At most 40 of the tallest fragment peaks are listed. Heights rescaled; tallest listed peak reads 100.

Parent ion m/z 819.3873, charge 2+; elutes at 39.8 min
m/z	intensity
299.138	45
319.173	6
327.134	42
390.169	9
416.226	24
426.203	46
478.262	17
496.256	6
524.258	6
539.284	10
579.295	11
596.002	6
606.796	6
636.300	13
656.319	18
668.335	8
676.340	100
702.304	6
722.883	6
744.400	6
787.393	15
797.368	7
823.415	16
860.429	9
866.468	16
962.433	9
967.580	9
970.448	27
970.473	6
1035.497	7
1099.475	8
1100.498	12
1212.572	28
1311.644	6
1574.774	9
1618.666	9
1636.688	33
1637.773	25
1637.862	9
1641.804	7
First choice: YYVLEM[Oxidation]FPYPSGR (confidence 0.99)
PTMs: oxidation on M6; Calculated monoisotopic mass: 1636.7596 Da; Precursor mass error: +0.3 ppm; Share of listed intensity explained: 72%; Backbone bonds with an ion: 9 of 12; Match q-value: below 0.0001; From protein: Leucine--tRNA ligase (leuS, B8GW27); Position in protein: 35-47; Measured neutral mass: 1636.760 Da; Stretches of unproven order: S11-R13
Fragment ions:
- y3, 319.173
- y4, 416.226
- y5, 579.295
- y6, 676.340
- y7, 823.415
- y8, 970.448
- y9, 1099.475
- y10, 1212.572
- y10²⁺, 606.796
- y11, 1311.644
- y11²⁺, 656.319
- b2, 327.134
- b3, 426.203
- b4, 539.284
- b5, 668.335
- b7, 962.433
- y9-CH4SO, 1035.497
- b6-H2O, 797.368
- a2, 299.138
- prec-CH4SO²⁺, 787.393
- prec, 1637.773
- internal LEM[Oxidation], 390.169

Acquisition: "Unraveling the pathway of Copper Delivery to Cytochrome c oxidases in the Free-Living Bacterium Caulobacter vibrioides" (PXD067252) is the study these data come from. The sample material stems from Caulobacter vibrioides NA1000. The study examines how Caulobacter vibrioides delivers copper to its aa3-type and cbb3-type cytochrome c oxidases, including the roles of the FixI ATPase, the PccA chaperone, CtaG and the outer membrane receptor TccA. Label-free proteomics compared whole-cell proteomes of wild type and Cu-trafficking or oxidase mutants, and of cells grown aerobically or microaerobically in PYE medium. The sample: strain: NA1000; material: whole cells. Protease for the digest: trypsin. Mass spectrometer used: timsTOF Pro.